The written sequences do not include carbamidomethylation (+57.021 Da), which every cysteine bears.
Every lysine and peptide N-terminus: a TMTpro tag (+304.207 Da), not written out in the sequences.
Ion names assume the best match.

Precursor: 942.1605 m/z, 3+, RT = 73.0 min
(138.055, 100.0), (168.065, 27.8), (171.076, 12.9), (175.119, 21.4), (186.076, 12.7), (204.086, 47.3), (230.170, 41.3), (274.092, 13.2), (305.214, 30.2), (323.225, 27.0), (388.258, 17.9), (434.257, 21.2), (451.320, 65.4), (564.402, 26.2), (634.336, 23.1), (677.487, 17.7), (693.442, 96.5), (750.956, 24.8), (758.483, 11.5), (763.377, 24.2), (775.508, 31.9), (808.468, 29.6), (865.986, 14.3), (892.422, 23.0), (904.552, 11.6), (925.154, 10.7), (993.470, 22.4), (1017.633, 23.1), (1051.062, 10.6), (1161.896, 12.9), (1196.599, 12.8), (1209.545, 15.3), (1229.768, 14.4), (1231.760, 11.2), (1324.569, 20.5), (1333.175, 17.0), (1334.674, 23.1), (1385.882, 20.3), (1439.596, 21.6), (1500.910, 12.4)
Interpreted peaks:
mz,ion
451.320,y(1) +K
775.508,y(4) +PAR
388.258,y(4)^2
904.552,y(5) +E
1017.633,y(6) +L
1385.882,y(10)
693.442,y(10)^2
1500.910,y(11) +N[+0.9840]
750.956,y(11)^2
808.468,y(12)^2 +D
865.986,y(13)^2 +N[+0.9840]
434.257,b(1) +E
634.336,b(3) +AE
763.377,b(4) +E
892.422,b(5) +E
993.470,b(6) +T
1209.545,b(8) +TN[+0.9840]
1324.569,b(9) +D
1439.596,b(10) +N[+0.9840]
758.483,y(4)-17
305.214,cleaved tag
Candidate peptides:
1) EAEEETTN[+0.9840]DN[+0.9840]GVLVLEPARK (99%)
Mods: deamidation on N8 and deamidation on N10
Theoretical neutral mass: 2823.4635 Da
Intensity explained: 55%
Cleavages seen: 13 of 19
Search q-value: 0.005

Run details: Organism(s): Homo sapiens. For digestion, trypsin was used. Spectra were recorded on Orbitrap Exploris 480 using HCD fragmentation.